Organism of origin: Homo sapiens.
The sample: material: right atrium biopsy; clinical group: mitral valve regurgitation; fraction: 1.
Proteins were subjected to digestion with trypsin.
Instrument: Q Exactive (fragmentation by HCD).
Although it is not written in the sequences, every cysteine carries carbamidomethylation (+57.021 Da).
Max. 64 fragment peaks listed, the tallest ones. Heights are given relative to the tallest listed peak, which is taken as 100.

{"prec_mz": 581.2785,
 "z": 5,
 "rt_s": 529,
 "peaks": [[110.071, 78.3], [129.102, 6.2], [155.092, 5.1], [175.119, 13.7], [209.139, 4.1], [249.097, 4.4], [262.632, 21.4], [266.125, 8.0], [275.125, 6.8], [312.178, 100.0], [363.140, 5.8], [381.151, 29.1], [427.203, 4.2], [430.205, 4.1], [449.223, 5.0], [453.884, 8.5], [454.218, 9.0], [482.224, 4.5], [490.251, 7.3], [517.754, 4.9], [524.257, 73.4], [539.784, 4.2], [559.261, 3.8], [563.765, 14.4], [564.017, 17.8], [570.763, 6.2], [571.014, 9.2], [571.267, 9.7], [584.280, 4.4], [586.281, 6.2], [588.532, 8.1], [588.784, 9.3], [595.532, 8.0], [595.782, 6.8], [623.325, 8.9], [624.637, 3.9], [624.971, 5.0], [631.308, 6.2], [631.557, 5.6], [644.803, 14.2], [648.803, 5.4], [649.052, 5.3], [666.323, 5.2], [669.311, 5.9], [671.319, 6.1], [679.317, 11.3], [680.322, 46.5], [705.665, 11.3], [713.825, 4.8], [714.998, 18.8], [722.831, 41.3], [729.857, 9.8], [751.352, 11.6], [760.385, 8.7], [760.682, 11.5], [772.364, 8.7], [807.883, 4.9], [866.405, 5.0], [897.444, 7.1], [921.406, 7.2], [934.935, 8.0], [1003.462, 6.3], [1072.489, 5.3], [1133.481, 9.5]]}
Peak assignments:
* 175.119 = y1
* 312.178 = y2
* 427.203 = y3
* 524.257 = y4
* 262.632 = y4^2+
* 623.325 = y5
* 760.385 = y6
* 897.444 = y7
* 449.223 = y7^2+
* 517.754 = y8^2+
* 586.281 = y9^2+
* 679.317 = y11^2+
* 722.831 = y12^2+
* 482.224 = y12^3+
* 772.364 = y13^2+
* 807.883 = y14^2+
* 266.125 = b2
* 381.151 = b3
* 644.803 = b10^2+
* 430.205 = b10^3+
* 680.322 = b11^2+
* 453.884 = b11^3+
* 729.857 = b12^2+
* 866.405 = b15^2+
* 934.935 = b16^2+
* 1003.462 = b17^2+
* 669.311 = b17^3+
* 714.998 = b18^3+
* 760.682 = b19^3+
* 713.825 = y12-18^2+
* 249.097 = b2-17
* 363.140 = b3-18
* 671.319 = b11-18^2+
* 275.125 = internal HH
* 110.071 = imm(H)
* 454.218 = b11^3+ iso1
Suggested sequence: HQDHRKEEVEAVSGEHHHHVPDHR (secure, 99%)
Elemental formula: C121H180N46O39
Calculated mass: 2901.3516 Da
Precursor error: +1.6 ppm
Share of listed intensity explained: 75%
Backbone bonds with an ion: 15 of 23
Order not fixed by the main ion series: H1-Q2, H4-E10, G14-E15